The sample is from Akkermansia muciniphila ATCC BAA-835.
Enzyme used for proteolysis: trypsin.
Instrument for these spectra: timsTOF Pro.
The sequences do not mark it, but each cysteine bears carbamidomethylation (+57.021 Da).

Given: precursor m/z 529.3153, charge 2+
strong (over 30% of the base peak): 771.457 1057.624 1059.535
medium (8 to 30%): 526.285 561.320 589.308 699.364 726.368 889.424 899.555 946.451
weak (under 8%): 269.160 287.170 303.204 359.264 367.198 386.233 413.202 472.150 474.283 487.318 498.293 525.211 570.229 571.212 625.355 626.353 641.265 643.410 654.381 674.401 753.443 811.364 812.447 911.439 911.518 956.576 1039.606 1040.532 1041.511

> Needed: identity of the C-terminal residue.
K = lysine.

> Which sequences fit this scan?
TGKPLSDLVK
Match confidence: 0.99

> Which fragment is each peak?
1057.624: prec | 771.457: y7 | 526.285: int(PLSDL) | 899.555: y8 | 561.320: y5 | 699.364: b7 | 812.447: b8 | 911.518: b9 | 956.576: y9 | 359.264: y3 | 413.202: int(PLSD) | 674.401: y6 | 287.170: b3 | 386.233: y7 2+ | 753.443: y7-H2O | 625.355: int(PLSDLV) | 367.198: b4-NH3 | 269.160: b3-H2O

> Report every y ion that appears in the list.
y3, y5, y6, y7, y8 and y9.

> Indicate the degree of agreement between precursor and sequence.
Referenced to the computed m/z of 529.3162, the error is -1.8 ppm.

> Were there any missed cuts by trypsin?
No missed cleavages.

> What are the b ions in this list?
b3, b7, b8 and b9.